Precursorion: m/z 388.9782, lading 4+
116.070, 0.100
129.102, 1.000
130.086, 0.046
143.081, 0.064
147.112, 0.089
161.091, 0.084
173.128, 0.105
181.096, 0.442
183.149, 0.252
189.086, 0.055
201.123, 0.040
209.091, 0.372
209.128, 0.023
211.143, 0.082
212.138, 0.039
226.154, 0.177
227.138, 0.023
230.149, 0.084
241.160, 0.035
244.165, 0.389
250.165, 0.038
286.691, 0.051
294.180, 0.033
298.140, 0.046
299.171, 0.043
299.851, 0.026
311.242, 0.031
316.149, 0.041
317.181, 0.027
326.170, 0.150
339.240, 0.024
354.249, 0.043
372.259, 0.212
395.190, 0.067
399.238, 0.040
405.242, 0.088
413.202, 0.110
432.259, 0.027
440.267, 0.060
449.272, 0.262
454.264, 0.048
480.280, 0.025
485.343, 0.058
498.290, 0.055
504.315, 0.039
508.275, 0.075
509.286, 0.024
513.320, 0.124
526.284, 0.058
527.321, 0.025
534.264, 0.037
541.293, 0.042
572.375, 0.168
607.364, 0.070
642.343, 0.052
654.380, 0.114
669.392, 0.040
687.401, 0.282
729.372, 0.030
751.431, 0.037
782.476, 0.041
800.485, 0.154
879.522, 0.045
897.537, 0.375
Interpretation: EPISTKPLDSIKPK (near certain, 99%)
Mods: none | Calculated mass: 1551.8872 Da | Precursor error: -2.3 ppm | Cleavages seen: 10 of 13 | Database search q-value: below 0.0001 | Protein match: Dihydrolipoyllysine-residue succinyltransferase component of 2-oxoglutarate dehydrogenase complex, mitochondrial (MEDL_41700, A0A8S3TBG8) | Residues: 210-223 | Species: Mytilus edulis | Measured neutral mass: 1551.884 Da | Residues the ladder does not order: E1-I3, S4-T5
Peak assignments: {"y1-H2O": 129.102, "y1-NH3": 130.086, "y1": 147.112, "int(ST-CO)": 161.091, "int(IS-CO)": 173.128, "int(PI-CO)": 183.149, "int(ST)": 189.086, "int(IS)": 201.123, "b2-H2O": 209.091, "int(PI)": 211.143, "int(TK-H2O)": 212.138, "y2-H2O": 226.154, "y2-NH3": 227.138, "int(TK)": 230.149, "y2": 244.165, "y5²⁺": 286.691, "int(LDS-H2O)": 298.140, "int(STK-H2O)": 299.171, "y8³⁺": 299.851, "int(LDS)": 316.149, "int(STK)": 317.181, "int(PLD)": 326.170, "int(KPL)": 339.240, "y3-H2O": 354.249, "y3": 372.259, "y11³⁺": 405.242, "int(PLDS)": 413.202, "y8-H2O²⁺": 440.267, "y8²⁺": 449.272, "int(KPLD)": 454.264, "y4": 485.343, "y9-H2O²⁺": 504.315, "y9²⁺": 513.320, "int(PLDSI)": 526.284, "int(PISTK)": 527.321, "y5": 572.375, "y11²⁺": 607.364, "int(PLDSIK)": 654.380, "y6-H2O": 669.392, "y6": 687.401, "y7-H2O": 782.476, "y7": 800.485, "y8-H2O": 879.522, "y8": 897.537}

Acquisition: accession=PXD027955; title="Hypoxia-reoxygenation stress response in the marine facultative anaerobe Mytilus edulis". The analysed material came from Mytilus edulis. The sample: material: digestive gland mitochondria; extract: phosphoprotein enrichment; treatment: hypoxia-reoxygenation (10 min anoxia, 15 min reoxygenation). Proteolysis: trypsin. Acquisition was done on Q Exactive.